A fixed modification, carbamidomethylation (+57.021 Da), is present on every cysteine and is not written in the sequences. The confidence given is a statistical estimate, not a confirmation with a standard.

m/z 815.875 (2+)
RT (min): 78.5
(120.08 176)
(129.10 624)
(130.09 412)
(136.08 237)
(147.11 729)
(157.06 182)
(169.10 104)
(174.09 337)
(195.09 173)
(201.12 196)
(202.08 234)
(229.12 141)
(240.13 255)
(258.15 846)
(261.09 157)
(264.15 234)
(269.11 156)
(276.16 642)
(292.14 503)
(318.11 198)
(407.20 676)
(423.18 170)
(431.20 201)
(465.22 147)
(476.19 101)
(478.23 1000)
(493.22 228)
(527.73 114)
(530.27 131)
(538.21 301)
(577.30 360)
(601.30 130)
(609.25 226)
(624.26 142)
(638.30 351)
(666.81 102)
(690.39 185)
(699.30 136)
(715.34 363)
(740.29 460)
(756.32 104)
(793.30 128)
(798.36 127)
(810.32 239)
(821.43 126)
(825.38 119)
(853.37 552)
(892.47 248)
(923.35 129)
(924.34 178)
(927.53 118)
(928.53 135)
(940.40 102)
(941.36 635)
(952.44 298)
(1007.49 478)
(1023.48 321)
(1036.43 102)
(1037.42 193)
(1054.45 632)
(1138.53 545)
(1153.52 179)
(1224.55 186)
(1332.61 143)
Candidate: NSPGHMDAMLVAMEK, 99%
Modified residues: none | Molecular formula: C67H111N19O22S3 | Bonds covered: 13 of 14 | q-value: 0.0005 | Observed mass: 1629.735 Da | Order taken from the database: N1-S2
Peak annotations:
mz,ion
129.10,y1-H2O
130.09,y1-NH3
147.11,y1
174.09,a2
195.09,internal GH
202.08,b2
258.15,y2-H2O
261.09,internal ME
269.11,internal HM
276.16,y2
292.14,internal PGH
318.11,internal MDA
407.20,y3
423.18,internal PGHM
431.20,internal DAML
465.22,a5
476.19,b5-NH3
478.23,y4
493.22,b5
527.73,b10++
538.21,internal PGHMD
577.30,y5
609.25,internal PGHMDA
624.26,b6
638.30,y11++
666.81,y12++
690.39,y6
715.34,y13++
793.30,b8-NH3
810.32,b8
821.43,y7
892.47,y8
923.35,b9-H2O
924.34,b9-NH3
941.36,b9
1007.49,y9
1036.43,b10-H2O
1037.42,b10-NH3
1054.45,b10
1138.53,y10
1153.52,b11
1224.55,b12
1332.61,y12

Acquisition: Enzymatic digestion was performed using trypsin. Fragmentation: HCD; instrument: Orbitrap Fusion Lumos.